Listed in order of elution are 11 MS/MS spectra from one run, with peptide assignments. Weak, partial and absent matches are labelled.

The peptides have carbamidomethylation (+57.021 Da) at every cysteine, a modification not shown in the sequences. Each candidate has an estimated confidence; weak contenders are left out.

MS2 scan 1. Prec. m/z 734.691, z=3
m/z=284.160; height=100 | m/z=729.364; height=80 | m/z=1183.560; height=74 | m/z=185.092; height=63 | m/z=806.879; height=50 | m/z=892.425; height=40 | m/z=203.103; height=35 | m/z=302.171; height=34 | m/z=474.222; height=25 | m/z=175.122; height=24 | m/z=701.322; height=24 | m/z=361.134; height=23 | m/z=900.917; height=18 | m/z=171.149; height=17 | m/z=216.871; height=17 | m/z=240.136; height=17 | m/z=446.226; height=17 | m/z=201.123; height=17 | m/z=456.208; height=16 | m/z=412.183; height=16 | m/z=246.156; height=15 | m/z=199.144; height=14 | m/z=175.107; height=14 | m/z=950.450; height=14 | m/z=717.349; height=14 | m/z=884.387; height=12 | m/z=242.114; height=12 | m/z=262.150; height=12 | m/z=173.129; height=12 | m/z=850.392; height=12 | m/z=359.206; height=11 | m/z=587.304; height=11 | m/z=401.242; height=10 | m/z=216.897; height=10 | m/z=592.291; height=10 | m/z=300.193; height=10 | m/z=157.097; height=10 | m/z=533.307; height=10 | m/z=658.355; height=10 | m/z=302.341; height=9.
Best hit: unidentified
Some peaks fit a peptide that may have been co-isolated: TTVVTSPGSSTPGHYPQNGSAR, charge 3, m/z 734.36; its peaks: 203.103 = b2; 246.156 = y2; 302.171 = b3; 401.242 = b4; 729.364 = y7; 892.425 = y8; 1183.560 = y11

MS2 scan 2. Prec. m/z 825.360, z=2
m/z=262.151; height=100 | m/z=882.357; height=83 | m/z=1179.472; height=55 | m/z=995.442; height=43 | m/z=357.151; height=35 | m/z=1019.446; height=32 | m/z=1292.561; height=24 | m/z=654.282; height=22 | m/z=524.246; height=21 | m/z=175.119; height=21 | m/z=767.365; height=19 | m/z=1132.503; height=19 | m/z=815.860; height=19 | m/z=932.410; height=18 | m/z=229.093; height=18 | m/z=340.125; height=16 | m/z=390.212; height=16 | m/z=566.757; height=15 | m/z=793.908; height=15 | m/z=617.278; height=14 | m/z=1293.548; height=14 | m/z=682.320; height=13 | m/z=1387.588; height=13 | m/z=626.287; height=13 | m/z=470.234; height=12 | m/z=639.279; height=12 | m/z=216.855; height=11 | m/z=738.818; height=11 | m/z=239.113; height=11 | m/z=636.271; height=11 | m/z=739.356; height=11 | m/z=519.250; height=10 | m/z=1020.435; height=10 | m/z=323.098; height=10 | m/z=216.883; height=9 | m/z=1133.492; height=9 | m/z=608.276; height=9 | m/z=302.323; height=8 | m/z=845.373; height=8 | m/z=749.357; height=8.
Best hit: NAGDFCRFYQESR
Posterior probability: 0.75
Fragment ions: 175.119 = y1; 262.151 = y2; 519.250 = y4; 682.320 = y5; 1292.561 = y9; 340.125 = b4-H2O

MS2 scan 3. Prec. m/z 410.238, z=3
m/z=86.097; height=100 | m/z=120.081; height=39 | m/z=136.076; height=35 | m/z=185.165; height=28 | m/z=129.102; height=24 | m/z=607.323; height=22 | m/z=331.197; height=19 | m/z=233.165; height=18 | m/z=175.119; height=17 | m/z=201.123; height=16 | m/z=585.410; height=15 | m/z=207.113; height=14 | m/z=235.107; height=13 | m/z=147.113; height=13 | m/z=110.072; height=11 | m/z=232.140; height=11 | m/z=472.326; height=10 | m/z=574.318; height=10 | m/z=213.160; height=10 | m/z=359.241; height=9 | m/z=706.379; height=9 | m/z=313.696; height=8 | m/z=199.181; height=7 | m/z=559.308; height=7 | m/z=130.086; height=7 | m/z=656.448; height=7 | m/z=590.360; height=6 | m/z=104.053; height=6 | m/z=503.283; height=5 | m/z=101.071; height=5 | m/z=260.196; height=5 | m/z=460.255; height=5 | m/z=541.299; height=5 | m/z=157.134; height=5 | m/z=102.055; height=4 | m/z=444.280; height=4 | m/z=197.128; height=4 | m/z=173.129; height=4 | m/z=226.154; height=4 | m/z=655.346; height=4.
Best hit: PKVTDIANELK as its M+1 isotope
Posterior probability: 0.90
Chemical formula: C54H94N14O18
Fragment ions: 147.113 = y1; 260.196 = y2; 503.283 = y4; 574.318 = y5; 226.154 = b2; 541.299 = b5; 129.102 = y1-H2O; 130.086 = y1-NH3; 86.097 = Imm-L/I; 102.055 = Imm-E

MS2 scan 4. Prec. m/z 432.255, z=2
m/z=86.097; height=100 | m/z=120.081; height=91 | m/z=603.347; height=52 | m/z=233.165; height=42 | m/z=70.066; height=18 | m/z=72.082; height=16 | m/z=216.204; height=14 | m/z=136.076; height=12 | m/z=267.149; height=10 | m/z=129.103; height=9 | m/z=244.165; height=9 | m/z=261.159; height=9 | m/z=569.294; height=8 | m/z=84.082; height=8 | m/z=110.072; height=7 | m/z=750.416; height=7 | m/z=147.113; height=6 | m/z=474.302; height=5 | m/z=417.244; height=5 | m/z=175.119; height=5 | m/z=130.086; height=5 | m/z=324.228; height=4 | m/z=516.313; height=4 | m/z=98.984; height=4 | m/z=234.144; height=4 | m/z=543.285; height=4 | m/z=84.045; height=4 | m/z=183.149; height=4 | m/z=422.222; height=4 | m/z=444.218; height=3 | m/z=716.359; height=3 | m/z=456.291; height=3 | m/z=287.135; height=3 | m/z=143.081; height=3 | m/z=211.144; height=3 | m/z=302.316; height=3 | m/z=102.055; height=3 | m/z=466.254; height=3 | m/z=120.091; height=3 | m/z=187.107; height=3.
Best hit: LFDKVNK
Posterior probability: 0.30
Other possibilities: LFSVIRE (0.10)
More than one sequence is compatible with the scan.
Fragment ions, taking the likeliest candidate: 147.113 = y1; 750.416 = y6; 261.159 = b2; 603.347 = b5; 129.103 = y1-H2O; 130.086 = y1-NH3; 233.165 = a2; 72.082 = Imm-V; 84.082 = Imm-K-NH3; 86.097 = Imm-L/I; 120.081 = Imm-F

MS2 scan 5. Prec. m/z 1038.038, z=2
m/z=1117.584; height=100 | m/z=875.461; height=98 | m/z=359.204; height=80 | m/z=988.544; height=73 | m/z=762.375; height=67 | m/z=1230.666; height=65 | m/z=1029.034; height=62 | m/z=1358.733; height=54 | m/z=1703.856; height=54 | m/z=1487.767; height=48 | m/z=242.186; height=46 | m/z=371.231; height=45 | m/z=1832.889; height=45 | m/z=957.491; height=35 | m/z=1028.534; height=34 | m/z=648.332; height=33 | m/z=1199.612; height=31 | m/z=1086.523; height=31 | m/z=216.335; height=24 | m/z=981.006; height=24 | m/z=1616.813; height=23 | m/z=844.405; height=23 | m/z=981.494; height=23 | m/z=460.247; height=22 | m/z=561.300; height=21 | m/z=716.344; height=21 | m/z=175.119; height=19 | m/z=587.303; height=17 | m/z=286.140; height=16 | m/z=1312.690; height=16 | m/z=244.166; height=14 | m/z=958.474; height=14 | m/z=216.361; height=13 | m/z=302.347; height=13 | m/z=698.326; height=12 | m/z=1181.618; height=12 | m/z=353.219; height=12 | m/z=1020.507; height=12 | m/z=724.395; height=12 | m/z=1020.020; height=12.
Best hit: LKESEEQLEILNSTTPSR as its M+1 isotope
Posterior probability: 0.90
Chemical formula: C87H148N24O34
Fragment ions: 175.119 = y1; 359.204 = y3; 460.247 = y4; 561.300 = y5; 648.332 = y6; 762.375 = y7; 875.461 = y8; 988.544 = y9; 1117.584 = y10; 1230.666 = y11; 1358.733 = y12; 1487.767 = y13; 1616.813 = y14; 1703.856 = y15; 1832.889 = y16; 981.006 = y17++; 242.186 = b2; 371.231 = b3; 587.303 = b5; 716.344 = b6; 844.405 = b7; 957.491 = b8; 1086.523 = b9; 1199.612 = b10; 1312.690 = b11; 353.219 = b3-H2O; 698.326 = b6-H2O; 1181.618 = b10-H2O; 1028.534 = parent-H2O++; 1029.034 = parent-NH3++; 286.140 = int TPS

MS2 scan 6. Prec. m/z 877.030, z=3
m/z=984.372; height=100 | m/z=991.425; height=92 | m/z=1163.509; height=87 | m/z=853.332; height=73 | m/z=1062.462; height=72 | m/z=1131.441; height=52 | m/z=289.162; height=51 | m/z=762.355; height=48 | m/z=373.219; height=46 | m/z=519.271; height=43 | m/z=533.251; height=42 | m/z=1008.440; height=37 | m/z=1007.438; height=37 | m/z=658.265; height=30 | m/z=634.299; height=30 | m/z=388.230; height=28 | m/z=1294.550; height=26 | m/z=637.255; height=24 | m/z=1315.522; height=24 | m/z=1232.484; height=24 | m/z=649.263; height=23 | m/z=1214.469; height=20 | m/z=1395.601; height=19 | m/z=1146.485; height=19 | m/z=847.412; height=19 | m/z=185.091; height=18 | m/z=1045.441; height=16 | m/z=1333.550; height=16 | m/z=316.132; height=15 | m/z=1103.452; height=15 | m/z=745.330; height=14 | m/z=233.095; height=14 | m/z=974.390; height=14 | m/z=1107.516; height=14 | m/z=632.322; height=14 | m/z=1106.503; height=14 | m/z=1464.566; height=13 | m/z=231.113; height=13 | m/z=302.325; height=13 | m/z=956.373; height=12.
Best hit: none found
Some peaks fit a peptide that may have been co-isolated: LAIQASTLDCTGCQVCSQVCPTR, charge 3, m/z 875.73; its peaks: 373.219 = y3; 533.251 = y4; 632.322 = y5; 847.412 = y7; 1007.438 = y8; 1106.503 = y9

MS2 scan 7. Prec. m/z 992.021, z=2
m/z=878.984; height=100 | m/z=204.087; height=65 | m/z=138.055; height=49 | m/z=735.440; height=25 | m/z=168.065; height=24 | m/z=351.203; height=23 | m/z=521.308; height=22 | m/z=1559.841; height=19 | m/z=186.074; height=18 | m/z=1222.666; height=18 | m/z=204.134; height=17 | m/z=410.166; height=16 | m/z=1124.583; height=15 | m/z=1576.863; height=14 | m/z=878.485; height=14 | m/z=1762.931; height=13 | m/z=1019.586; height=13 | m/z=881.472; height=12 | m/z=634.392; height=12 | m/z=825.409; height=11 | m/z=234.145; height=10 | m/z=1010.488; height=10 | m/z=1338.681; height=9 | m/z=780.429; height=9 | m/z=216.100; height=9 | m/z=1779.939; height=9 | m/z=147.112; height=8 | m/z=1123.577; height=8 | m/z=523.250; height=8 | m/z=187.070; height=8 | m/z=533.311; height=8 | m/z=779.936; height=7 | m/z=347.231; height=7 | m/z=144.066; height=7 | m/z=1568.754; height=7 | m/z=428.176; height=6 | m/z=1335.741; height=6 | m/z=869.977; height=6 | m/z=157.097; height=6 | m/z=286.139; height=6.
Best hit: TGVKVHLINGRSDSWEGK
Posterior probability: 0.35
Fragment ions: 147.112 = y1; 204.134 = y2; 735.440 = b7; 1019.586 = b10; 1779.939 = b16; 881.472 = b16-H2O++

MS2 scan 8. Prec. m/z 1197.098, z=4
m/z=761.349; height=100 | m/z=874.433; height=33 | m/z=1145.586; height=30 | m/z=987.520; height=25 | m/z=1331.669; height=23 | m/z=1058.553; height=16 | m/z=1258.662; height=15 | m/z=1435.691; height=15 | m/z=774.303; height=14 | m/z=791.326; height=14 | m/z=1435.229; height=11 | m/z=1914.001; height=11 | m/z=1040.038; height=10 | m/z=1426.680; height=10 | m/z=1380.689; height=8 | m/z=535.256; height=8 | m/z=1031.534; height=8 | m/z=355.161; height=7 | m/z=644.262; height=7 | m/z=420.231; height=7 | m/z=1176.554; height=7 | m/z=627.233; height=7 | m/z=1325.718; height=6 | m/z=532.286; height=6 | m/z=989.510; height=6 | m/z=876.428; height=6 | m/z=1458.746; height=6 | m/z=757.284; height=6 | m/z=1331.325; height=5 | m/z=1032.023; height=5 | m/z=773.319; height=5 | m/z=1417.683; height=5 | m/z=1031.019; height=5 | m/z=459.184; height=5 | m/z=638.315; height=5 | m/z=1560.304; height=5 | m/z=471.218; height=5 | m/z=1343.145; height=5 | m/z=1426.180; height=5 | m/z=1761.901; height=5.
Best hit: none found

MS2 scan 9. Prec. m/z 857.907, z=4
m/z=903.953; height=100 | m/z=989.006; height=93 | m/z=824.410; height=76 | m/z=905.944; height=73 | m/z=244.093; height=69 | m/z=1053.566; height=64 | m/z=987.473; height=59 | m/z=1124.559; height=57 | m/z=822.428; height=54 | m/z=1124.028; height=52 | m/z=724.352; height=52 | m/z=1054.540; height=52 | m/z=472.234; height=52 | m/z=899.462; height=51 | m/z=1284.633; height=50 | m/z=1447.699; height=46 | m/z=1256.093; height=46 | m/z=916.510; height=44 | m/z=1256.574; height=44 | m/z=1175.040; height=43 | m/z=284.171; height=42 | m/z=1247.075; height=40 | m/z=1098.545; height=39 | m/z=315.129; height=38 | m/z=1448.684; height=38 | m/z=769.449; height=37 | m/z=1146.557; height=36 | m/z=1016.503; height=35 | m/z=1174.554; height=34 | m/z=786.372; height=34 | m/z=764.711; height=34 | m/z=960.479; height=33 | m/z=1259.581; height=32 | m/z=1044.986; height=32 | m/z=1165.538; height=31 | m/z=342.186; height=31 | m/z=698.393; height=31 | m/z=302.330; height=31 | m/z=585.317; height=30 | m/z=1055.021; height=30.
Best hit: not identified
Some peaks fit a peptide that may have been co-isolated: GIDQAFATIYTGTDYYSLYCAHFALLGMHK, charge 4, m/z 857.66; its peaks: 284.171 = y2; 472.234 = y4; 585.317 = y5; 916.510 = y8; 1053.566 = y9; 1284.633 = y11; 1447.699 = y12

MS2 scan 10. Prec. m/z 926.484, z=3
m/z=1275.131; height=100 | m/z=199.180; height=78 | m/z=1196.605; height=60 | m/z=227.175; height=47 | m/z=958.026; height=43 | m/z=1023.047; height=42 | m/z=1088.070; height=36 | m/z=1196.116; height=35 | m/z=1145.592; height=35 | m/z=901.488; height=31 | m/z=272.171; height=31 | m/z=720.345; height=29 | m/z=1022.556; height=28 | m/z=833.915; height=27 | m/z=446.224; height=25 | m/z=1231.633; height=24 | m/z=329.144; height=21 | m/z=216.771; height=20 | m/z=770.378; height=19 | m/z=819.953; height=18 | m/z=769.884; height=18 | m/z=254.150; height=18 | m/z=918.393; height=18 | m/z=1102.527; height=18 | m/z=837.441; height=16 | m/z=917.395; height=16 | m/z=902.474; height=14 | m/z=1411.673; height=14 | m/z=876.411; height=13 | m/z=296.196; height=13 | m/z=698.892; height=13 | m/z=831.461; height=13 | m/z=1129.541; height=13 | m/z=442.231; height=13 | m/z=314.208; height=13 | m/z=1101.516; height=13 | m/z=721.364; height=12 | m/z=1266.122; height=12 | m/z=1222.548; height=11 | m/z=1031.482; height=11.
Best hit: LLSVATVPIGCREELIVEYQACTR
Posterior probability: 0.30
Fragment ions: 833.915 = y13++; 227.175 = b2; 314.208 = b3; 698.892 = b13++; 819.953 = b15++; 296.196 = b3-H2O; 199.180 = a2

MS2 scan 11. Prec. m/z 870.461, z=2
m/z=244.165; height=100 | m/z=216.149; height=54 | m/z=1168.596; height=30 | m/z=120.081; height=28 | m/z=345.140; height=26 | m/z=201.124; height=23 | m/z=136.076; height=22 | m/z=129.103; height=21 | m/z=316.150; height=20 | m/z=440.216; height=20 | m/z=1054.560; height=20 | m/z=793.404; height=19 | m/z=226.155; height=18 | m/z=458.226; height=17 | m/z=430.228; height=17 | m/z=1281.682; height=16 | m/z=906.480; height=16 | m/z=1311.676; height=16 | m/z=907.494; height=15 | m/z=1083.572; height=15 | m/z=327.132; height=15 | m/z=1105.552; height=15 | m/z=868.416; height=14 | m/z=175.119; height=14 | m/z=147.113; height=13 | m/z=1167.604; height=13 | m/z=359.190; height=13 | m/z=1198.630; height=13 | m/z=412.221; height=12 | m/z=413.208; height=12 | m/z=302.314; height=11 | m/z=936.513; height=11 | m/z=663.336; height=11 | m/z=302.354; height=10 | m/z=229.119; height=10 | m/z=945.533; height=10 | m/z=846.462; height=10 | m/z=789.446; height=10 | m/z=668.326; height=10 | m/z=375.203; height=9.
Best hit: ISDILDFFLDLSSVR
Posterior probability: 0.95
Chemical formula: C80H126N18O25
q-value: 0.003
Fragment ions: 175.119 = y1; 789.446 = y7; 936.513 = y8; 1083.572 = y9; 1311.676 = y11; 201.124 = b2; 316.150 = b3; 120.081 = Imm-F

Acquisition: Organism(s): Giardia duodenalis assemblage B. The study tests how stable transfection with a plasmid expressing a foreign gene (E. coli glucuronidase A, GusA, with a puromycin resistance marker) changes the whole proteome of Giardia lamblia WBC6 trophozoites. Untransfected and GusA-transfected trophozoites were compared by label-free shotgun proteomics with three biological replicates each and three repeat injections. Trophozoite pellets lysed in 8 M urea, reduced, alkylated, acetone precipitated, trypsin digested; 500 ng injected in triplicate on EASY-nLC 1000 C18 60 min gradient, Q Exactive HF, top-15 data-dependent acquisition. Digestion of the proteins employed trypsin. MS2 spectra: HCD, acquired on Q Exactive HF.